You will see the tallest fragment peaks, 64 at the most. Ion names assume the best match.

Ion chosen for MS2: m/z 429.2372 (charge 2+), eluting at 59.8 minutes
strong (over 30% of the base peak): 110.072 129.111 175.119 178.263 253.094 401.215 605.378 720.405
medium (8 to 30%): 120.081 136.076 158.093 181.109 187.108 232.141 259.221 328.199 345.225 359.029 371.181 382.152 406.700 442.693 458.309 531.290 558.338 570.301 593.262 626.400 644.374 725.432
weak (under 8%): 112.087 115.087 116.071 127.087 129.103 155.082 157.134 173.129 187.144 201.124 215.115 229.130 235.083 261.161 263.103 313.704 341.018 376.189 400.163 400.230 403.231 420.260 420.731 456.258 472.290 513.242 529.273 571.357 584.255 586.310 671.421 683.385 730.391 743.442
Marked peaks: imm(H) 110.072; y6 720.405; y5 605.378; y1 175.119; b2 253.094; y1-NH3 158.093; y4 458.309; y3 345.225; imm(F) 120.081; y2 232.141; b3-H2O 382.152; y3-NH3 328.199; b3 400.163; internal-DFI 376.189; y2-NH3 215.115; imm(R-NH3) 112.087; b4 513.242; internal-DF 263.103; internal-FI 261.161; b2-H2O 235.083
Peptide call: HDFIIGR
Posterior probability: 99%
Elemental formula: C39H60N12O10 | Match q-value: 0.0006 | Observed mass: 856.460 Da | Residues whose order the peaks leave open: none

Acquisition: The specimen is from Rhizobium etli CFN 42. Sample conditions: strain: CFN42; material: free-living cells; setting: free-living culture; time: 6 h growth; medium: minimal medium with ammonium chloride and succinate. Proteins were proteolysed with trypsin. Acquisition: HCD on LTQ.